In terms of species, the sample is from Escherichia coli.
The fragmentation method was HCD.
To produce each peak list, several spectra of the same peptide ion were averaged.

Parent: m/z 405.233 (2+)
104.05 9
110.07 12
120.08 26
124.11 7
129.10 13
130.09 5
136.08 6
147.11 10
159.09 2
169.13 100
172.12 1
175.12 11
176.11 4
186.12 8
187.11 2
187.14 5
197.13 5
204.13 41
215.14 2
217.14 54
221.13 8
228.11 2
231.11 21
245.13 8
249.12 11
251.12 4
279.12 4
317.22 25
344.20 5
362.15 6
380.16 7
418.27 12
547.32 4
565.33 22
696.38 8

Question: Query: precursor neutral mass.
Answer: 808.451 Da = 2 × (m/z − 1.00728).

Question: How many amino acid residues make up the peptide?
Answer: 7 residues.

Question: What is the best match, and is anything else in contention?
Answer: LMFTIGK
Posterior probability: 0.99
Lower-ranked matches: none

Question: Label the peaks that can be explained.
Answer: 217.14: a2; 204.13: y2; 120.08: F immonium; 317.22: y3; 565.33: y5; 231.11: internal-FT-H2O; 129.10: y1-H2O; 418.27: y4; 249.12: internal-FT; 147.11: y1; 104.05: M immonium; 245.13: b2; 696.38: y6; 221.13: internal-FT-CO; 186.12: y2-H2O; 380.16: internal-MFT; 362.15: internal-MFT-H2O; 187.14: internal-TI-CO; 130.09: y1-NH3; 197.13: internal-TI-H2O; 279.12: internal-MF; 251.12: internal-MF-CO; 547.32: y5-H2O; 215.14: internal-TI; 187.11: y2-NH3

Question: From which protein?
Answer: Glycogen phosphorylase (glgP, P0AC86), residues 25 to 31.